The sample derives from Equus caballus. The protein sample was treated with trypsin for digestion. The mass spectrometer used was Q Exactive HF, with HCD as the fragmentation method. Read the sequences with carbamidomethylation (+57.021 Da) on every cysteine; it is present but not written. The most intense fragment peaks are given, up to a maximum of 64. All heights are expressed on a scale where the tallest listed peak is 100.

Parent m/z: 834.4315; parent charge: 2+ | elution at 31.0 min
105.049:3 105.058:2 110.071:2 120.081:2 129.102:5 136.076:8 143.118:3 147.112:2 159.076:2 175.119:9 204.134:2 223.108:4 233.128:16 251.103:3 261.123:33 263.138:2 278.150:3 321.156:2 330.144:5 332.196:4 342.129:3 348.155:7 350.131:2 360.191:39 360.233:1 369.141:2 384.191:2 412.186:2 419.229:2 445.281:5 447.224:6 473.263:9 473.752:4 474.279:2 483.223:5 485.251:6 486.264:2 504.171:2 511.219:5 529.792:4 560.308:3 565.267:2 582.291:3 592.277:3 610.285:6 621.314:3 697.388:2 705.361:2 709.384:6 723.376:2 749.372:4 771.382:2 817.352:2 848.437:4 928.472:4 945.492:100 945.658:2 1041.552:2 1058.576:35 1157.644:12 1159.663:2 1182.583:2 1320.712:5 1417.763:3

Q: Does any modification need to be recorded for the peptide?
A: No, none.

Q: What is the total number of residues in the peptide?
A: Peptide length = 14 residues.

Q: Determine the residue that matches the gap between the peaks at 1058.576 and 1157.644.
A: Gap 99.068: valine (V), residue mass 99.068.

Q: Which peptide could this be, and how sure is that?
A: YSPYVLPVQCTGKR (secure)

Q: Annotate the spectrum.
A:
* 945.492 = y8
* 360.191 = int PYV
* 1058.576 = y9
* 261.123 = int PY
* 233.128 = int PY-CO
* 1157.644 = y10
* 175.119 = y1
* 136.076 = imm Y
* 348.155 = b3
* 709.384 = y12++
* 610.285 = b5
* 447.224 = int SPYV
* 330.144 = b3-H2O
* 1320.712 = y11
* 511.219 = b4
* 483.223 = a4
* 928.472 = y8-NH3
* 749.372 = y6
* 223.108 = a2
* 529.792 = y9++
* 848.437 = y7
* 582.291 = a5
* 1417.763 = y12
* 592.277 = b5-H2O
* 251.103 = b2
* 621.314 = y5
* 723.376 = b6
* 705.361 = b6-H2O
* 263.138 = int YV
* 1041.552 = y9-NH3
* 159.076 = int TG
* 360.233 = y3

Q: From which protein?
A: Sodium/potassium-transporting ATPase subunit beta (ATP1B1, F6PN44), residues 204 to 217 (shared; other genes: 3).

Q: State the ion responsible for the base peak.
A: That peak, m/z 945.492, is y8: the last 8 residues (PVQCTGKR), charge 1+.

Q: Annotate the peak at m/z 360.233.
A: That's y3 at m/z 360.233, in other words the last 3 residues (GKR), charge 1+.

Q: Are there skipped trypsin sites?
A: Missed cleavages: 1; C-terminal to K13.